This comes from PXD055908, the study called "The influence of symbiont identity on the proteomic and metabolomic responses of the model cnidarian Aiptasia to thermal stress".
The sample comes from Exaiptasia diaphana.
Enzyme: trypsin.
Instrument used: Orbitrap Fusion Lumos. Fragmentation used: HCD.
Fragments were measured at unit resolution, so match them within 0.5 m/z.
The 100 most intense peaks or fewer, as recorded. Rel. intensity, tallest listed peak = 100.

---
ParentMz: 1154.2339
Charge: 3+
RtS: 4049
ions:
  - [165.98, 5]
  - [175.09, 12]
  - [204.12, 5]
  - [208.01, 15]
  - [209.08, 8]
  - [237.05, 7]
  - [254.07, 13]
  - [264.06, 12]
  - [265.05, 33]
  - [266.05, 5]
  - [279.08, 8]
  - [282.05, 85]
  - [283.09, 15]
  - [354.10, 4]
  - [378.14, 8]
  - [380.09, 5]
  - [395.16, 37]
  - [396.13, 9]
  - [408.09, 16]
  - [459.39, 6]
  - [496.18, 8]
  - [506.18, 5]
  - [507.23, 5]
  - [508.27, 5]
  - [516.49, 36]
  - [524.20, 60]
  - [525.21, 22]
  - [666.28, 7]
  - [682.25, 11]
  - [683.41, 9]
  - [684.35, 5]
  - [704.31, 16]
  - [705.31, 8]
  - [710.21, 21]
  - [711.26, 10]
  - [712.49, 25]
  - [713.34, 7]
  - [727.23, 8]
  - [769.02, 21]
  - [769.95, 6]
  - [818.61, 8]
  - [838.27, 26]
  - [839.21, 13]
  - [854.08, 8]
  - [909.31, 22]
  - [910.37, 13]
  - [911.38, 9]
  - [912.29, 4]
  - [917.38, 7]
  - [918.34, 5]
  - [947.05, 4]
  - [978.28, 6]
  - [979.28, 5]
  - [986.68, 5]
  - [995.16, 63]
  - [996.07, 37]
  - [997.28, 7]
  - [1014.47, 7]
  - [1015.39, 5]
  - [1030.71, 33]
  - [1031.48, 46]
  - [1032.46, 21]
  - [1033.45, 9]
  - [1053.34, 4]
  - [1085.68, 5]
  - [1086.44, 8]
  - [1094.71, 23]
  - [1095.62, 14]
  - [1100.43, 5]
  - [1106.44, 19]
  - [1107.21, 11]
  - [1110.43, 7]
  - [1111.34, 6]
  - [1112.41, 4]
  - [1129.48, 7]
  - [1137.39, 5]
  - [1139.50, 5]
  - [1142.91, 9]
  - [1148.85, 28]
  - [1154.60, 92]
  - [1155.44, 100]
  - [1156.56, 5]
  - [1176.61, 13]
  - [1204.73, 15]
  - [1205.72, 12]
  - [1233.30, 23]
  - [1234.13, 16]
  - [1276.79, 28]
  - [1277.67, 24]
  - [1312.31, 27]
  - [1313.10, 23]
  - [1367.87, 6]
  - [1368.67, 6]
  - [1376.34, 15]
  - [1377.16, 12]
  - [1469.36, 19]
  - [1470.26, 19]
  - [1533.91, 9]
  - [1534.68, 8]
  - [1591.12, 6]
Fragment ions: 175.09: y1 +R; 704.31: y6; 917.38: y8 +GR; 459.39: y8++; 1031.48: y9 +N; 516.49: y9++; 712.49: y13++; 769.02: y14++ +L; 818.61: y15++ +V; 854.08: y16++ +A; 995.16: y19++ +PAN; 1030.71: y20++ +A; 1094.71: y21++ +Q; 1204.73: y23++ +GY; 1233.30: y24++ +G; 1276.79: y25++ +S; 1312.31: y26++ +A; 1376.34: y27++ +Q; 1469.36: y28++ +W; 1533.91: y29++ +E; 1106.44: y31+++ +HL; 282.05: b2 +(cam)-SH; 395.16: b3 +L; 524.20: b4 +E; 710.21: b5 +W; 838.27: b6 +Q; 909.31: b7 +A; 1053.34: b9 +SG; 1110.43: b10 +G; 1014.47: y9-NH3; 1129.48: y10-NH3; 264.06: b2-H2O; 506.18: b4-H2O; 978.28: b8-H2O; 254.07: a2; 496.18: a4; 682.25: a5; 396.13: b3 isotope; 525.21: b4 isotope; 705.31: y6 isotope; 711.26: b5 isotope; 839.21: b6 isotope; 910.37: b7 isotope; 918.34: y8 isotope; 1015.39: y9-NH3 isotope; 1032.46: y9 isotope
Peptide call: (cam)-SHLEWQASGGYQAPANAVLGGYDNGRPVYVAR, 0.65 / SH(cam)LEWQASGGYQAPANAVLGGYDNGRPVYVAR, 0.10 / none of these, 0.25
The fragments leave the site open.
Neutral mass: 3459.680 Da